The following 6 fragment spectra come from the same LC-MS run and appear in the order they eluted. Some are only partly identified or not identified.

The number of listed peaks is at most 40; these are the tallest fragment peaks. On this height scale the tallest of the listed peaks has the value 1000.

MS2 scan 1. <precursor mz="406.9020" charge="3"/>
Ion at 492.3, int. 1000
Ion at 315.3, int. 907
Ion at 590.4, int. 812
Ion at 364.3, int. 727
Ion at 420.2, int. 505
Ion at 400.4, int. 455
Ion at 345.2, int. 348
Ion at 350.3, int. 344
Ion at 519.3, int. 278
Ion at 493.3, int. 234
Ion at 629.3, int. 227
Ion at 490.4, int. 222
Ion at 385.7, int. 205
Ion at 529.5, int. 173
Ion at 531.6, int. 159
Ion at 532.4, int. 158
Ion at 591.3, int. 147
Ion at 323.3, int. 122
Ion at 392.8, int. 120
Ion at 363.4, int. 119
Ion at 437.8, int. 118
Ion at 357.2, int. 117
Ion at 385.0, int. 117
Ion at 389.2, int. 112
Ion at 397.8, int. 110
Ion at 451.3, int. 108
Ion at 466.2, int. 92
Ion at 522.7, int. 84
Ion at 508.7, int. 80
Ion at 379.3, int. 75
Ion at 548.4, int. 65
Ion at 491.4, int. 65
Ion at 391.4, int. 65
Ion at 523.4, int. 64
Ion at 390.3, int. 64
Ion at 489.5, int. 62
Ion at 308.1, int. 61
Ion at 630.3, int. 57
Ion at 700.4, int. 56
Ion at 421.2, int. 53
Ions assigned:
  315.3 y5²⁺
  345.2 y3
  364.3 b4²⁺
  400.4 y7²⁺
  420.2 b1
  421.2 b1 isotope
  437.8 b5²⁺
  466.2 b6²⁺
  492.3 y4
  493.3 y4 isotope
  519.3 b2
  522.7 b7²⁺
  590.4 b3
  591.3 b3 isotope
  629.3 y5
  630.3 y5 isotope
  700.4 y6
ID: [TMTpro]-DVAHFGIR (prob. 99%)
Molecular formula: C49[13C]7H88N14[15N]2O14
Error: +0.0 ppm
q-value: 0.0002
Protein: Retinol dehydrogenase 5 (RDH5, Q92781)
Stretches of unproven order: none

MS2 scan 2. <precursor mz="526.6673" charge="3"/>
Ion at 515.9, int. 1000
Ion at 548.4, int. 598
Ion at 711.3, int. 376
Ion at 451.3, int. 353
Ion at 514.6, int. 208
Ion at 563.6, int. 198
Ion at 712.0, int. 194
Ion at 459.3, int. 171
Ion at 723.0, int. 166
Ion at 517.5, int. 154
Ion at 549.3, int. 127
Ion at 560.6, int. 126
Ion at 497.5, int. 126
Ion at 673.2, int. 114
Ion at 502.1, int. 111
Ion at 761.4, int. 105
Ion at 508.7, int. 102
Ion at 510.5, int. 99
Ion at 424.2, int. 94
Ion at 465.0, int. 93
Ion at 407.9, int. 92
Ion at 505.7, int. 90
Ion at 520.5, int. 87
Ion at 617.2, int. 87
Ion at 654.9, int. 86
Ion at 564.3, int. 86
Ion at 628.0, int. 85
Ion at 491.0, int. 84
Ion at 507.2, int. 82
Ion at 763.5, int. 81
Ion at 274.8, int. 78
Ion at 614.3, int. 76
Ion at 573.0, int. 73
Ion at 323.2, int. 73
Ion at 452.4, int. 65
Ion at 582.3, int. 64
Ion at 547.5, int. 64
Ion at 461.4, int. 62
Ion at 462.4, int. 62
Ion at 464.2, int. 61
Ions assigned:
  274.8 y2²⁺
  451.3 y1
  452.4 y1 isotope
  459.3 y5²⁺ or b6²⁺
  515.9 b7²⁺
  517.5 b2
  548.4 y2
  549.3 y2 isotope
  564.3 b8²⁺
ID: [TMTpro]-VISGQQLPK[TMTpro] (prob. 85%) / [TMTpro]-VIFPAPTPK[TMTpro] (prob. 10%)
Different peptides fit this precursor.
Molecular formula: C59[13C]14H126N14[15N]4O19
Error: +0.2 ppm
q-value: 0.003
Stretches of unproven order: V1-I2, S3-L7

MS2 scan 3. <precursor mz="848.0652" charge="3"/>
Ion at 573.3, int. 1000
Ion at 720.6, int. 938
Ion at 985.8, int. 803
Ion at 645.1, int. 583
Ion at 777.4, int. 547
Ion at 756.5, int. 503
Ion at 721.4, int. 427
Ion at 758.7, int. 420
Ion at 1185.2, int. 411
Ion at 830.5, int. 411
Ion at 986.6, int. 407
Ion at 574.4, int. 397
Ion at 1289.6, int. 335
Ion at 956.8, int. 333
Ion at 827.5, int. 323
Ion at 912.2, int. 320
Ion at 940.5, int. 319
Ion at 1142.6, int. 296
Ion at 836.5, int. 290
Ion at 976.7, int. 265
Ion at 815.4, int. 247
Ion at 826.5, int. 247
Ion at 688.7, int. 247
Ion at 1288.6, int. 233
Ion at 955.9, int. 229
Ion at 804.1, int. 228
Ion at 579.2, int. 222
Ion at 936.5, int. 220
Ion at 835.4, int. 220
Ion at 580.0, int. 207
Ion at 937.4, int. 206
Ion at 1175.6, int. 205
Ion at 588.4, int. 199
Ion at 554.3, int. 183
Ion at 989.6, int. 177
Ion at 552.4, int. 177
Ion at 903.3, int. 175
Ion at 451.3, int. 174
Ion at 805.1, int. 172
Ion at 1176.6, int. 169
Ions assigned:
  573.3 y5
  574.4 y5 isotope
  588.4 b8²⁺
  688.7 b10²⁺
  720.6 y6
  721.4 y6 isotope
  804.1 b12²⁺
  826.5 b5
  835.4 y7
  912.2 b14²⁺
  936.5 y8
  976.7 b15-H2O²⁺
  985.8 b15²⁺
  989.6 y9-H2O
  1175.6 b8
  1176.6 b8 isotope
  1288.6 b9
ID: [TMTpro]-SM[Oxidation]SSIDSFISC[Carbamidomethyl]ATDFPEATR (prob. 90%)
Molecular formula: C101[13C]7H169N25[15N]2O39S2
Error: +2.0 ppm
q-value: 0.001
Protein: Potassium voltage-gated channel subfamily B member 1 (KCNB1, Q14721)
Stretches of unproven order: S1-I5, D6-F8, C11-A12, P16-R20

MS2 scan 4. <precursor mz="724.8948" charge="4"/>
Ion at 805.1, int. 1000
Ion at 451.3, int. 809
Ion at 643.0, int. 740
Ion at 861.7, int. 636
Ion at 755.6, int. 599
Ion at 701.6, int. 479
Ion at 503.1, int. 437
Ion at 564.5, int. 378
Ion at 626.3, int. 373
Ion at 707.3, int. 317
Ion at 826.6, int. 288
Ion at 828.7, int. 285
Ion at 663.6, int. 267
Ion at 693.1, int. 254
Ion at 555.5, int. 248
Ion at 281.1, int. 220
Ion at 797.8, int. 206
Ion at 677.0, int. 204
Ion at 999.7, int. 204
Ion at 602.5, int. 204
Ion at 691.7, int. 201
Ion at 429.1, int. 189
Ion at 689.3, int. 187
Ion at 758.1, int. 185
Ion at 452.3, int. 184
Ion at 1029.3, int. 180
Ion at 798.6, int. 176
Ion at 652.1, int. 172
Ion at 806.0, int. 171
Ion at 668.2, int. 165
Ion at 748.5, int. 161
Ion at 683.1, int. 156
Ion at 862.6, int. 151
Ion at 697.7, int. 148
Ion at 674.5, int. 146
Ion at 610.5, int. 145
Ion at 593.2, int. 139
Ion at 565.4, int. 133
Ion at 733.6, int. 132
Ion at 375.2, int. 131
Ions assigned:
  451.3 y1
  452.3 y1 isotope
  643.0 b10-H2O²⁺
  652.1 b10²⁺
  701.6 b11²⁺
  748.5 y10²⁺
  758.1 b12²⁺
  797.8 y11²⁺
  1029.3 b17²⁺
ID: [TMTpro]-VAVGQDDLTVVLNEEGIC[Carbamidomethyl]TQK[TMTpro] (prob. 60%) / something unlisted (prob. 40%)

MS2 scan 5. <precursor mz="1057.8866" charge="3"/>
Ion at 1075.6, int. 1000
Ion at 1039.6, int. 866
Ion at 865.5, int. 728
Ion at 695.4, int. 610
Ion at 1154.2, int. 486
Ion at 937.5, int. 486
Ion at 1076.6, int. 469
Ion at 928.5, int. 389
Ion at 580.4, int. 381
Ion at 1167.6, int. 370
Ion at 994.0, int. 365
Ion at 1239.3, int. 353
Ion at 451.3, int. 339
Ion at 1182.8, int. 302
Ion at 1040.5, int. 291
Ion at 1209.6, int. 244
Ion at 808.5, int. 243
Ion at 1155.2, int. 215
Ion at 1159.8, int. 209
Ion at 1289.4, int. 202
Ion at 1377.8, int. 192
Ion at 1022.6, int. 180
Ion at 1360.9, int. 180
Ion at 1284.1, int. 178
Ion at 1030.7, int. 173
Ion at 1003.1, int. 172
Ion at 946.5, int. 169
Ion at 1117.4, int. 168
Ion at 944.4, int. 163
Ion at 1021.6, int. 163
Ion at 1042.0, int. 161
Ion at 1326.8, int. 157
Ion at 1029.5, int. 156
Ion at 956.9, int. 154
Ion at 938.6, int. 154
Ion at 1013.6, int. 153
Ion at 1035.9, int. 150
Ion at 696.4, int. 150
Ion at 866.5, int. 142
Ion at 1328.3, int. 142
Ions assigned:
  451.3 y1
  580.4 y2
  695.4 y3
  696.4 y3 isotope
  808.5 y4
  865.5 b6
  866.5 b6 isotope
  937.5 y5
  938.6 y5 isotope
  946.5 b16²⁺
  956.9 y14²⁺
  994.0 b17-H2O²⁺
  1003.1 b17²⁺
  1075.6 b8
  1076.6 b8 isotope
  1154.2 y18²⁺
  1167.6 y7
  1182.8 b20²⁺
  1239.3 b21²⁺
  1328.3 y22²⁺
  1377.8 y23²⁺
ID: [TMTpro]-LVGSGFPLPSSDLDDSLTEEIDEK[TMTpro] (prob. 90%)
Molecular formula: C127[13C]14H225N27[15N]4O50
Error: +0.4 ppm
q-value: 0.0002
Protein: Myb/SANT-like DNA-binding domain-containing protein 4 (MSANTD4, Q8NCY6)
Stretches of unproven order: G3-F6, P7-L8, P9-S10, S11-S16, T18-E19

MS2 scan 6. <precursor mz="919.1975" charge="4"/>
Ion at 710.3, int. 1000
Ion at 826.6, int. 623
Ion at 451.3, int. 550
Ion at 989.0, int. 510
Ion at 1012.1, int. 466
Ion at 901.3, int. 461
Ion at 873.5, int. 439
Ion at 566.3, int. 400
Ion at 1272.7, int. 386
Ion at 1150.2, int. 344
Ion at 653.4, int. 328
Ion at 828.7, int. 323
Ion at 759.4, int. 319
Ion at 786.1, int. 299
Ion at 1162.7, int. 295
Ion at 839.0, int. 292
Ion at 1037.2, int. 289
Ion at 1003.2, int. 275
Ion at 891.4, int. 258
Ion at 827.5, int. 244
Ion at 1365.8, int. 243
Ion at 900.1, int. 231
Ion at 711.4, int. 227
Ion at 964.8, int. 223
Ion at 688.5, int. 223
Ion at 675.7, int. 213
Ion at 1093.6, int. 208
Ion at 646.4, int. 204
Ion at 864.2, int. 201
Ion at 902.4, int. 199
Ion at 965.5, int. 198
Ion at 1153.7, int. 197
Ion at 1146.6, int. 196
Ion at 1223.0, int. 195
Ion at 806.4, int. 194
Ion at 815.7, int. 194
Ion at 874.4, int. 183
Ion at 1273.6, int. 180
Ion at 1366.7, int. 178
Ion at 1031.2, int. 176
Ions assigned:
  451.3 y1
  566.3 y2
  646.4 b3
  653.4 y3
  688.5 y10²⁺
  710.3 y4
  711.4 y4 isotope
  759.4 b4
  826.6 b13²⁺
  873.5 b5
  874.4 b5 isotope
  900.1 b14²⁺
  964.8 b15²⁺
  1012.1 y15²⁺
  1093.6 b17²⁺
  1146.6 b8
  1150.2 b18²⁺
  1153.7 y18-H2O²⁺
  1162.7 y18²⁺
  1272.7 b20²⁺
  1365.8 b22²⁺
ID: [TMTpro]-LDLLNSGEGFSDVFEEEINMGEYAGSDK[TMTpro] (prob. 90%)
Molecular formula: C148[13C]14H247N33[15N]4O57S
Error: -0.8 ppm
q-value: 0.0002
Protein: DENN domain-containing protein 1A (DENND1A, Q8TEH3)
Stretches of unproven order: L1-L3, S6-E8, G9-F10, S11-V13, N19-M20, G21-E22, Y23-A24

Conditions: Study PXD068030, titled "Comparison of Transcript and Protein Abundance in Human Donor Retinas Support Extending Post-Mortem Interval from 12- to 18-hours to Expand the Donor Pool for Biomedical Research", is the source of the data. The sample analysed here came from Homo sapiens. Retina punches were lysed in SDS/TEAB by bead beating and sonication, then S-Trap trypsin digested and TMTpro 16-plex labelled. The mixture was split into 20 online high-pH fractions, then run on low-pH 140-min RP LC on an Orbitrap Eclipse with SPS-MS3. The enzyme used for digestion was trypsin. Instrument: Orbitrap Eclipse (fragmentation by CID). MS2 resolution: low (0.5 m/z tolerance).